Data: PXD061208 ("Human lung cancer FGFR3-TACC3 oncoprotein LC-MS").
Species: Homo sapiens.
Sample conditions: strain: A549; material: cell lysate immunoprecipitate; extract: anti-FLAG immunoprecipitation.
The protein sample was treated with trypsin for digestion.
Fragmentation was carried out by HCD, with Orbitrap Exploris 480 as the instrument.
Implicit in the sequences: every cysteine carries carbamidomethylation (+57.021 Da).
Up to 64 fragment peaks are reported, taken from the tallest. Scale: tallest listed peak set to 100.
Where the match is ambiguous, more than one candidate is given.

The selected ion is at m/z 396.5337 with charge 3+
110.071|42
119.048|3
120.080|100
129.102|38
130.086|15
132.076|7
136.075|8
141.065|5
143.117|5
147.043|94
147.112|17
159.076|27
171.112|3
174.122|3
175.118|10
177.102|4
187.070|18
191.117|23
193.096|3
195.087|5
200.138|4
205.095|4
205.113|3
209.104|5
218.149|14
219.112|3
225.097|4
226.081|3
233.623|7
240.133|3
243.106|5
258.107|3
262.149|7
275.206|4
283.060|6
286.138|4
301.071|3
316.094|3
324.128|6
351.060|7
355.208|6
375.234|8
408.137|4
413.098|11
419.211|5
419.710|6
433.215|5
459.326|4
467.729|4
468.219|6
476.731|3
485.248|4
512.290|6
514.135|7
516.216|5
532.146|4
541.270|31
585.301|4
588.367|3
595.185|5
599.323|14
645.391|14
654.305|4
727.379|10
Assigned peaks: 110.071 is imm. H, 120.080 is imm. F, 175.118 is y1, 191.117 is a2, 219.112 is b2, 262.149 is y2, 375.234 is y3, 419.710 is y7-NH3++, 476.731 is y8-NH3++, 485.248 is y8++, 512.290 is y4, 599.323 is y5, 727.379 is y6
Interpretation: AFNQQSHLSR
Estimated probability: 0.99
Modified residues: none
Formula: C50H78N18O16
Cleavages seen: 7 of 9
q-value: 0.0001
Neutral mass: 1186.579 Da